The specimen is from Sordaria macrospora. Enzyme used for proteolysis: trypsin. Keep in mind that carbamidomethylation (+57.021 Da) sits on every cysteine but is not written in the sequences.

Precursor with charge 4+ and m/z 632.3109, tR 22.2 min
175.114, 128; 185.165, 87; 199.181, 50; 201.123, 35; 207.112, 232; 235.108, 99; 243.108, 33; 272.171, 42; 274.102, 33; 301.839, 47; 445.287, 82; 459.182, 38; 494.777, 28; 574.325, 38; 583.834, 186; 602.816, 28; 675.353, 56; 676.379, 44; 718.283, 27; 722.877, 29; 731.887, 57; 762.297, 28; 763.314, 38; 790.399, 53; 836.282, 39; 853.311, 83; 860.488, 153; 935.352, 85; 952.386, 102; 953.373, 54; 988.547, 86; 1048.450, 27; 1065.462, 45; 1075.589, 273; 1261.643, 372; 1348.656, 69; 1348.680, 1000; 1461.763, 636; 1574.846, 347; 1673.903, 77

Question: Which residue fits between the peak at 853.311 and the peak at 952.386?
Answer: The gap comes to 99.075. The residue that fits is valine (V), residue mass 99.068.

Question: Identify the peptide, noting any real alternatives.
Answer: AYSENQCVIISGESGAGKTEAAKR 0.99

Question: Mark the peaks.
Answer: internal-IS at 201.123; a2 at 207.112; b2 at 235.108; internal-NQ at 243.108; internal-SGE at 274.102; y4 at 445.287; internal-SENQ at 459.182; y10 2+ at 494.777; y5 at 574.325; y12 2+ at 602.816; y15-NH3 2+ at 722.877; b7-NH3 at 836.282; b7 at 853.311; y8 at 860.488; b8-NH3 at 935.352; b8 at 952.386; y10 at 988.547; b9-NH3 at 1048.450; b9 at 1065.462; y11 at 1075.589; y13 at 1261.643; y14 at 1348.680; y15 at 1461.763; y16 at 1574.846; y17 at 1673.903

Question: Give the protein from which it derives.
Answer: Myosin-1 (SMACR_05008, A0A8S8ZZM2), residues 123 to 146.

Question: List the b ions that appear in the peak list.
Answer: b2, b7, b8 and b9.